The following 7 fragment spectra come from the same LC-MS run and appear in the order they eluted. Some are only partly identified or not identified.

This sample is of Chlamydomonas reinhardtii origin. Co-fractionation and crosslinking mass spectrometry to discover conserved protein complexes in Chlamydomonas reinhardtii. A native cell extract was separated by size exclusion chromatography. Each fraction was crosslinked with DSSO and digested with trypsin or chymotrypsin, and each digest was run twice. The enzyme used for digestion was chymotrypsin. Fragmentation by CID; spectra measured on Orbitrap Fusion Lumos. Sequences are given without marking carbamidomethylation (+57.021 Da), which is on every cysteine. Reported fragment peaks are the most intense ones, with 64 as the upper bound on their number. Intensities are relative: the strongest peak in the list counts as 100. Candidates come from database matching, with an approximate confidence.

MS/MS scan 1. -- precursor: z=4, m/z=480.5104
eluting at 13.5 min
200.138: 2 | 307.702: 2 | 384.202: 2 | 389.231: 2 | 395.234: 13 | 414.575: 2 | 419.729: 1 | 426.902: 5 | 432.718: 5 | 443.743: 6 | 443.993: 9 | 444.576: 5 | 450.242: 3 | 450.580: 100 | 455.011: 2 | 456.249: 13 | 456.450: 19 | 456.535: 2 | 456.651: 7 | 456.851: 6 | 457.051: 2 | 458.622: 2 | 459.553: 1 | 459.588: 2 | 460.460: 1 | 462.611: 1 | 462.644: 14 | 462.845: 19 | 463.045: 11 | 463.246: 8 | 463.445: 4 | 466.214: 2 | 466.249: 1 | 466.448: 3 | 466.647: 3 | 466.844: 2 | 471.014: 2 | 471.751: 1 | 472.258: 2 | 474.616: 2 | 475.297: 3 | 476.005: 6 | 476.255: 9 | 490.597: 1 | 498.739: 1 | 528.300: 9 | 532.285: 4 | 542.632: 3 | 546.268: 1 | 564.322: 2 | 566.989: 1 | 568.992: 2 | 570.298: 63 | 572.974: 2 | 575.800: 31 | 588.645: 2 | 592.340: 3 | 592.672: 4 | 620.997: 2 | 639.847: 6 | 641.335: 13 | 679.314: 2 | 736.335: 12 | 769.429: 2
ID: RLANDAKSAKKGGGDRQF (confidence 99%)
PTMs: none; Cleavages seen: 9 of 17; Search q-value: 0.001
Peak labels: y3 = 450.242, y6 = 679.314, y7 = 736.335, y8++ = 432.718, y10++ = 532.285, y11++ = 575.800, y11+++ = 384.202, y12++ = 639.847, y12+++ = 426.902, y13+++ = 450.580, b5 = 570.298, b6 = 641.335, b7 = 769.429, b10++ = 528.300, b11+++ = 395.234, b15+++ = 490.597, b16+++ = 542.632, b8-H2O++ = 419.729, precursor-H2O++++ = 476.005, precursor-NH3++++ = 476.255, internal-AK = 200.138

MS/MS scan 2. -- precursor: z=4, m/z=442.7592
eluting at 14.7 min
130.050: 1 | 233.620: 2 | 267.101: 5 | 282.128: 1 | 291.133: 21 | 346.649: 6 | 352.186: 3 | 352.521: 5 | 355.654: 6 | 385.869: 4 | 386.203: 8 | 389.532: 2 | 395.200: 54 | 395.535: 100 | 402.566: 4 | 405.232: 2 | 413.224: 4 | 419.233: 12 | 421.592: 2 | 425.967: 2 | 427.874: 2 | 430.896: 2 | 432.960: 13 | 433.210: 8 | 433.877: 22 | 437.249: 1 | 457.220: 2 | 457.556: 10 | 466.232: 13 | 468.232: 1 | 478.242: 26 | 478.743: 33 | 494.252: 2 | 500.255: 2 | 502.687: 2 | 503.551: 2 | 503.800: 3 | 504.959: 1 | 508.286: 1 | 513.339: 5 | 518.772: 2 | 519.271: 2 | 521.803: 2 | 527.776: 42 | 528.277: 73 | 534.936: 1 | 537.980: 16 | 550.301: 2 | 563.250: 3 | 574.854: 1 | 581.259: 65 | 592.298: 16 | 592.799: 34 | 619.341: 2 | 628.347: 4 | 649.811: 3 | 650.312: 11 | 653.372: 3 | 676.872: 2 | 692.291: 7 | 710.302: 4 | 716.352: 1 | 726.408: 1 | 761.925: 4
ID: GVVRAGAKRSTGDPVAVK (confidence 45%); else another sequence or form (confidence 55%)
Peak labels: y5 = 513.339, y15+++ = 504.959, y16+++ = 537.980, b13++ = 628.347, b13+++ = 419.233, b14++ = 676.872, b15++ = 726.408, b16++ = 761.925, b16+++ = 508.286, b13-H2O++ = 619.341

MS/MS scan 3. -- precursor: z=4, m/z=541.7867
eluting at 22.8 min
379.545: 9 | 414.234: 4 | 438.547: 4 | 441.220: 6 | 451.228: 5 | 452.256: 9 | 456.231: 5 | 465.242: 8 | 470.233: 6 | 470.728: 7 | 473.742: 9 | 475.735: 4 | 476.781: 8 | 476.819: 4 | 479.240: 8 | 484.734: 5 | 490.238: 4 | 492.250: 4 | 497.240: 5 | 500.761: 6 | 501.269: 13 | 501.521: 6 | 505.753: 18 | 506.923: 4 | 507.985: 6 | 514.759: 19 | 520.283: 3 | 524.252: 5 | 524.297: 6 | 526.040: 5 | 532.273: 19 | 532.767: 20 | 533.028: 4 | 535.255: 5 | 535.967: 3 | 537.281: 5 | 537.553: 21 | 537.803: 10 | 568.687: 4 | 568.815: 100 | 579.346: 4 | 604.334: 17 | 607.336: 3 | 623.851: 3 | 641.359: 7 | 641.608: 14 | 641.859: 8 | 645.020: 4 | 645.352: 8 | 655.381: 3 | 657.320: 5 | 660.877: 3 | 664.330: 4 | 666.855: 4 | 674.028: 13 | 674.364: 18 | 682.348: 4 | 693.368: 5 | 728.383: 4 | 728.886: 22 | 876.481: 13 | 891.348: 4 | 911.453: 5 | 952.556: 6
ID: SGSNLRDNLAPVKSKM(ox)QRF (confidence 90%)
PTMs: oxidation on M16; Cleavages seen: 6 of 18; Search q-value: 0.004
Peak labels: y8++ = 520.283, y9++ = 568.815, y9+++ = 379.545, y10++ = 604.334, y11++ = 660.877, y16+++ = 645.020, y17+++ = 674.028, b9++ = 479.240, b10++ = 514.759, b9-H2O++ = 470.233, b9-NH3++ = 470.728, b10-H2O++ = 505.753, precursor-H2O++++ = 537.281, y16+++ iso1 = 645.352, y17+++ iso1 = 674.364

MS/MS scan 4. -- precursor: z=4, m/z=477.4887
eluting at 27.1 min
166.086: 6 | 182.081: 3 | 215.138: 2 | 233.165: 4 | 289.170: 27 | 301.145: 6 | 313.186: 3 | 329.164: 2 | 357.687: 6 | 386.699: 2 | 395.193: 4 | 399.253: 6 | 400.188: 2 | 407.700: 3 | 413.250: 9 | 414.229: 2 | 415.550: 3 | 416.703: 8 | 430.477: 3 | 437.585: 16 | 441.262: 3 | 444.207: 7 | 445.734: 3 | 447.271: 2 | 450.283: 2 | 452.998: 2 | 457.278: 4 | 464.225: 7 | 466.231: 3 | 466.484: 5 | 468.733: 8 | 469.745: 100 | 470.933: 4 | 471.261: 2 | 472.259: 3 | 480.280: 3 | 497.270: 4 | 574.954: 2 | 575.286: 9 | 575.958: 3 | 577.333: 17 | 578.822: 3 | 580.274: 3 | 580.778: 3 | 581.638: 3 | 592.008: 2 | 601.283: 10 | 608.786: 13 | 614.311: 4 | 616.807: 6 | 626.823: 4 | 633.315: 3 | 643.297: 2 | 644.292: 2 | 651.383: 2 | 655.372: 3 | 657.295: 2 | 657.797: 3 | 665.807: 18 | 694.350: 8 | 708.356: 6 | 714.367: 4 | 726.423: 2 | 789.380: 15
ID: KFKDGYM(ox)VSSGNPAKVY (confidence 90%)
PTMs: oxidation on M7; Cleavages seen: 6 of 16; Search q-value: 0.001
Peak labels: y1 = 182.081, y4 = 480.280, y5 = 577.333, y5++ = 289.170, b8+++ = 329.164, b10++ = 580.274, b11++ = 608.786, b12++ = 665.807, b12+++ = 444.207, b16+++ = 575.958, y12-NH3++ = 657.797, b12-NH3++ = 657.295, b10++ iso1 = 580.778

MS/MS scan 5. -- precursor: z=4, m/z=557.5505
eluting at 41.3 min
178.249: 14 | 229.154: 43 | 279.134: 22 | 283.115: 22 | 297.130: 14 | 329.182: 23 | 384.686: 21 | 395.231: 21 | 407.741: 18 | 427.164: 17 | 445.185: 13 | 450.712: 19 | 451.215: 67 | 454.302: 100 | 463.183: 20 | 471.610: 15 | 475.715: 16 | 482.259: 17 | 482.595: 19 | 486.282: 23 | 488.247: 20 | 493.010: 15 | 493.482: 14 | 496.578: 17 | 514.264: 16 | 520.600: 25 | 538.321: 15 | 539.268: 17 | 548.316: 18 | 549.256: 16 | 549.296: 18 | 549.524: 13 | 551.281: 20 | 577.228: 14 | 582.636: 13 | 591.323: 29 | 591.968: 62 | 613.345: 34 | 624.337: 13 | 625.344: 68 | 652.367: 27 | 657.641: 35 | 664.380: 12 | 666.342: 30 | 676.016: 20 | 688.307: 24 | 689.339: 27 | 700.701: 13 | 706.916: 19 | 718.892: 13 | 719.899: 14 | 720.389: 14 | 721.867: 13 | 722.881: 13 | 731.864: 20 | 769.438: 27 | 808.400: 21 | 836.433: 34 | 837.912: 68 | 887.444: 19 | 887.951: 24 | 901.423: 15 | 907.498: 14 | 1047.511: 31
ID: KQAEGKAPRFYPADDVPKPL (confidence 75%); else another sequence or form (confidence 25%)
Peak labels: y2 = 229.154, y4 = 454.302, b5 = 514.264, b13++ = 722.881, b13+++ = 482.259, b14+++ = 520.600, b15++ = 837.912, b16++ = 887.444, b16+++ = 591.968, b6-H2O = 624.337, b13+++ iso1 = 482.595, b16++ iso1 = 887.951

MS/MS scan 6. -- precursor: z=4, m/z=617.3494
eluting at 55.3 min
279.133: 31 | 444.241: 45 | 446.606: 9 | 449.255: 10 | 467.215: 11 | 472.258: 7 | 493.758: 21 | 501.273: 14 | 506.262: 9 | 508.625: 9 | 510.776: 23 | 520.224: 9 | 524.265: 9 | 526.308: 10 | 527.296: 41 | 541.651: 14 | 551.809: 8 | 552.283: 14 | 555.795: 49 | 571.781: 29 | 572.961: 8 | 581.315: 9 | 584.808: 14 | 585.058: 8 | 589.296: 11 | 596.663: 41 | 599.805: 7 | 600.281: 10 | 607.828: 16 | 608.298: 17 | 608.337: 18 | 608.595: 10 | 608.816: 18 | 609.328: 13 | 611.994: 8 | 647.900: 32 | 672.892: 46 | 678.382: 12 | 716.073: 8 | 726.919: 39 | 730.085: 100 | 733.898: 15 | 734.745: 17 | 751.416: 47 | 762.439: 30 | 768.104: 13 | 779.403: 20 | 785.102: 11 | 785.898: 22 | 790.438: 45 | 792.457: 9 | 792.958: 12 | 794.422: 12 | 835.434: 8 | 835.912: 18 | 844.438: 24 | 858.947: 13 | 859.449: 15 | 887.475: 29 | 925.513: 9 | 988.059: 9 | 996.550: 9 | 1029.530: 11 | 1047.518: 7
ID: ITSAKEVDVAN(deam)GARKAIIIHVPY (confidence 60%); else another sequence or form (confidence 40%)
Peak labels: y2 = 279.133, y12+++ = 446.606, y13++ = 726.919, y14++ = 762.439, y14+++ = 508.625, y15+++ = 541.651, y21+++ = 751.416, y22+++ = 785.102, b8 = 844.438, b9++ = 472.258, b21+++ = 730.085

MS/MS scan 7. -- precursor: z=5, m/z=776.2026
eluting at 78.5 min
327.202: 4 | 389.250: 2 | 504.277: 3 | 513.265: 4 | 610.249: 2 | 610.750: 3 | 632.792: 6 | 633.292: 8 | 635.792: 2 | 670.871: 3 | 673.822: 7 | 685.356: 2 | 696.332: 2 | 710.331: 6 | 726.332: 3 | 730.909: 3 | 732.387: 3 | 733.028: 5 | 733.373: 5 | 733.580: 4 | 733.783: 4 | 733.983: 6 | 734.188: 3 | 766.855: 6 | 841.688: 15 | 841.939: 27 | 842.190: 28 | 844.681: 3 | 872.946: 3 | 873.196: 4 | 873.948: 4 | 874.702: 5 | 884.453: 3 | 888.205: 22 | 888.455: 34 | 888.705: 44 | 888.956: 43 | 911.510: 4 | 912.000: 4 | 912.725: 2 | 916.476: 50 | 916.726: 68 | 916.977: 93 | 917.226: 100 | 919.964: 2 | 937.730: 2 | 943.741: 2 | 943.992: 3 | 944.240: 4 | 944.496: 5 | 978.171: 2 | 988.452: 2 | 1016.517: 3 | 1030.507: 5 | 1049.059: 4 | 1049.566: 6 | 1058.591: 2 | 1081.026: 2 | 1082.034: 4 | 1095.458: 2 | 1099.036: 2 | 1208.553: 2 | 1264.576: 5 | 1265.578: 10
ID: NVLGEPVDNM(ox)GNVKVEETLPIHRTAPAFVDLDTRL at M+1 (confidence 45%); else NVLGEPVDNM(ox)GN(deam)VKVEETLPIHRTAPAFVDLDTRL (confidence 5%); else NVLGEPVDN(deam)M(ox)GNVKVEETLPIHRTAPAFVDLDTRL (confidence 5%); else another sequence or form (confidence 45%)
Peak labels for the first candidate: y3 = 389.250, y4 = 504.277, y6 = 732.387, y9 = 1049.566, y16++ = 911.510, b3 = 327.202, b5 = 513.265